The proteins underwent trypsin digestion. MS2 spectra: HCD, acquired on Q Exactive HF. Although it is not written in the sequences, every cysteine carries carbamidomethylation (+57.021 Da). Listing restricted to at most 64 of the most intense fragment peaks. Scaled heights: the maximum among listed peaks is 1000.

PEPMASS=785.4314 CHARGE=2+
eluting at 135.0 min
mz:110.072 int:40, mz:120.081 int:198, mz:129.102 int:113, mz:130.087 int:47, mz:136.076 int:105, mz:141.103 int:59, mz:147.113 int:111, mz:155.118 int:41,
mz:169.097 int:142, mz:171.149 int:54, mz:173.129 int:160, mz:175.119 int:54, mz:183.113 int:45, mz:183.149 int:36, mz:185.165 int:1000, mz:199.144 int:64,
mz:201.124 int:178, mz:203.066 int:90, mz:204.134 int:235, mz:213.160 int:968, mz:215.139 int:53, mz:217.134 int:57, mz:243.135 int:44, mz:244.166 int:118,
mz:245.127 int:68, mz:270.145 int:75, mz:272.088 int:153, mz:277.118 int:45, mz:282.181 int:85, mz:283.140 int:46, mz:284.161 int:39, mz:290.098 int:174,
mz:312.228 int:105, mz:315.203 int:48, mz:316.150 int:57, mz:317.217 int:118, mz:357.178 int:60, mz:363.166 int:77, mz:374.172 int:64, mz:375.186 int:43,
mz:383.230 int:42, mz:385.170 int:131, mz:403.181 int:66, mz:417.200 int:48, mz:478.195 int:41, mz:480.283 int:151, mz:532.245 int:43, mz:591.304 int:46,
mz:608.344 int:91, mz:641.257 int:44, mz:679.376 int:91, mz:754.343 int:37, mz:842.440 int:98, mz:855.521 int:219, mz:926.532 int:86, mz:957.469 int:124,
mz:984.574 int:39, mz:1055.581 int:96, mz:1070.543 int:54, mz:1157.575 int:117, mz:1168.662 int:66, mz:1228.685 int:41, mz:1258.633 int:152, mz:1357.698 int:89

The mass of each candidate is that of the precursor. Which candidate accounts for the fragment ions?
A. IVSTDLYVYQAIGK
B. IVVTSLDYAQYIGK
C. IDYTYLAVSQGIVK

B, i.e. IVVTSLDYAQYIGK. Matches (b and y ions) = 6 for A, 14 for B and 1 for C.

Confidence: 0.99
Labelled peaks: {"147.11": "y1", "204.13": "y2", "317.22": "y3", "480.28": "y4", "608.34": "y5", "679.38": "y6", "842.44": "y7", "957.47": "y8", "1070.54": "y9", "1157.58": "y10", "1258.63": "y11", "1357.70": "y12", "213.16": "b2", "312.23": "b3", "129.10": "y1-18", "130.09": "y1-17", "185.17": "a2", "171.15": "internal VV-28", "173.13": "internal VT-28", "183.11": "internal VT-18", "199.14": "internal VV", "201.12": "internal VT", "316.15": "internal SLD", "363.17": "internal YAQ", "417.20": "internal TSLD", "478.20": "internal DYAQ", "136.08": "imm Y"}